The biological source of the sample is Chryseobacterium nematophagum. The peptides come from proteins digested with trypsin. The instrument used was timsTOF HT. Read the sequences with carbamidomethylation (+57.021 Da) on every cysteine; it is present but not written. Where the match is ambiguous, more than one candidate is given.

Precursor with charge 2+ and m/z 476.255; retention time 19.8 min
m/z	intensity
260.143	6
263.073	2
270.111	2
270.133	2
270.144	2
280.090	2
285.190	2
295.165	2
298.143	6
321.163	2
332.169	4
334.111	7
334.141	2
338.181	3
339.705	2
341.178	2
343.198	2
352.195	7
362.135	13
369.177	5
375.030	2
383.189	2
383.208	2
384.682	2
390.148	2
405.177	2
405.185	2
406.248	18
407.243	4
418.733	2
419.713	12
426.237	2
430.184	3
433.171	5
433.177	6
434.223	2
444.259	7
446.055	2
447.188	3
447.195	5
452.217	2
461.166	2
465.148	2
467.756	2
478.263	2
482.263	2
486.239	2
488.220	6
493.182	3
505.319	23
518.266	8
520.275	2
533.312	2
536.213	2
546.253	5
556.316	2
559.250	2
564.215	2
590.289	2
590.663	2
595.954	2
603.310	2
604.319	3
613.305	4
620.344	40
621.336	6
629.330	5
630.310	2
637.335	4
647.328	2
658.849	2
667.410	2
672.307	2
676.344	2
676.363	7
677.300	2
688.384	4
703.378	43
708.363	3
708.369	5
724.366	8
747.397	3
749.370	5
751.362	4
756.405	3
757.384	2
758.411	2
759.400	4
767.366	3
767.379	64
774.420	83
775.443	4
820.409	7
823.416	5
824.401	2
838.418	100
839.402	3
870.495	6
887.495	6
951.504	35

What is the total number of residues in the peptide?
The peptide has 8 residues.

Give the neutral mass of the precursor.
950.495 Da. Working: subtract the proton mass 1.00728 from the m/z, then multiply by 2.

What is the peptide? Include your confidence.
#1 LAM(ox)DVMKK, probability 0.99

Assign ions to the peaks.
int(M(ox)DV) = 362.135, y_3 = 406.248, y_7(2+) = 419.713, int(AM(ox)DV) = 433.177, parent-CH4SO(2+) = 444.259, b_4 = 447.188, b_5-CH4SO = 482.263, int(M(ox)DVM) = 493.182, y_4 = 505.319, b_6-CH4SO = 613.305, y_5 = 620.344, b_6 = 677.300, y_6-CH4SO = 703.378, y_6-H2O = 749.370, y_6 = 767.379, y_7-CH4SO = 774.420, y_7-H2O = 820.409, y_7 = 838.418, parent = 951.504

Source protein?
Dipeptidyl-peptidase (D1631_02790, A0A3M7TD27), residues 298 to 305 (other genes whose proteins hold it: 1).

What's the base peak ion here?
The ion observed at m/z 838.418 is y_7. It represents the last 7 residues (AMDVMKK), charge 1+.

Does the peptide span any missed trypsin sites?
The count is 1, after K7.